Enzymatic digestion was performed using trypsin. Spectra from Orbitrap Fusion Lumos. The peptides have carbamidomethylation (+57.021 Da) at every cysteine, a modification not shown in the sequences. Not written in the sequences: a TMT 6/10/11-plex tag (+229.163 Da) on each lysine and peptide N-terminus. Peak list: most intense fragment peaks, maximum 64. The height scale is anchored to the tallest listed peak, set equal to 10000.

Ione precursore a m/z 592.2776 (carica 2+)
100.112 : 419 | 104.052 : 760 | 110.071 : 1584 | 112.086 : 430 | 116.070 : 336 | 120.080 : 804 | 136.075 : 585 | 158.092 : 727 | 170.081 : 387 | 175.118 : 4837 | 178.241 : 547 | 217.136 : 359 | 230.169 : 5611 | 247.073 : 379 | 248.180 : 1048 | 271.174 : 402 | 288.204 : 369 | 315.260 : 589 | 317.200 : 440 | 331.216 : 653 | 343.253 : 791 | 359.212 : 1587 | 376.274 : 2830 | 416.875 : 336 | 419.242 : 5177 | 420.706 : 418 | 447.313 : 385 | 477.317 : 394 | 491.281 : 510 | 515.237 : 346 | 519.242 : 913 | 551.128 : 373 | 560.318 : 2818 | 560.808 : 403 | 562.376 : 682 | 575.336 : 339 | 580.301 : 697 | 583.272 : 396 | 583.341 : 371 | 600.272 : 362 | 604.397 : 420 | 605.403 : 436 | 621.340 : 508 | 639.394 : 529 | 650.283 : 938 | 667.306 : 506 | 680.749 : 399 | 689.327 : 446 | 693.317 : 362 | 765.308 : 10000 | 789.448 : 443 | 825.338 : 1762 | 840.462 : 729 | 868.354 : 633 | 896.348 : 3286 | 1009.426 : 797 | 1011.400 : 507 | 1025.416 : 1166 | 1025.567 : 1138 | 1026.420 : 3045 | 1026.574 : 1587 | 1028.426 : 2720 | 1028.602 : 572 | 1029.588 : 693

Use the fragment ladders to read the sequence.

From precursor m/z 592.2776 and charge 2+, the neutral mass comes to 1182.541 Da.

The y ladder begins at 19.018 (water plus a proton) and is read from the C-terminus:
y1 175.118: +156.100 = R
y2 288.204: +113.086 = L/I
y3 419.242: +131.038 = M
y? 825.338: +406.096 = an unresolved gap
From the last y ion to the whole peptide (MH+): 358.21 = E with the terminal +229.16

b series read N-terminus first; origin at a proton (1.007):
b1 359.212: +358.205 = E with the terminal +229.16
b2 519.242: +160.030 = C(+57.02)
b3 650.283: +131.041 = M
b4 765.308: +115.025 = D
b5 896.348: +131.040 = M
b6 1009.426: +113.078 = L/I
Spacing between the final b ion and MH+ minus water: 156.11 = R

ECMDMLR is the matched peptide, and its calculated mass is 1182.540 Da. Telling L from I takes more than these masses.

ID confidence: very high, 99%
Fragment ions: 104.05 is M immonium; 112.09 is R-NH3 immonium; 158.09 is y1-NH3+; 175.12 is y1+; 230.17 is cleaved tag; 247.07 is internal-MD; 271.17 is y2-NH3+; 288.20 is y2+; 331.22 is a1+; 359.21 is b1+; 419.24 is y3+; 519.24 is b2+; 583.27 is precursor-H2O++; 650.28 is b3+; 765.31 is b4+; 825.34 is y6+; 868.35 is a5+; 896.35 is b5+; 1009.43 is b6+